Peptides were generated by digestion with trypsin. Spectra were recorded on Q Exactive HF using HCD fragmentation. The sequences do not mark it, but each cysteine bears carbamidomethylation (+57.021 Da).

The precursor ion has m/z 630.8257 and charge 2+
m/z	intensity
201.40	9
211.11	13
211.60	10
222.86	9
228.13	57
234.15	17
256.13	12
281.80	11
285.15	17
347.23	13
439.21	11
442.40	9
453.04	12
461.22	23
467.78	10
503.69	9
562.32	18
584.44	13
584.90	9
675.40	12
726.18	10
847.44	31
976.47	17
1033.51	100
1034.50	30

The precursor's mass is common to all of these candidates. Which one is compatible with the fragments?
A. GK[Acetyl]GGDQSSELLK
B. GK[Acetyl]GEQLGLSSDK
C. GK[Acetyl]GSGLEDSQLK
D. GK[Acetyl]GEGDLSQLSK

(D)
Matched b and y ions: 3 for A, 4 for B, 3 for C and 8 for D.

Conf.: very high, 98%
Peak identities:
- 211.11: b2-NH3
- 228.13: b2
- 234.15: y2
- 285.15: b3
- 347.23: y3
- 562.32: y5
- 675.40: y6
- 847.44: y8
- 1033.51: y10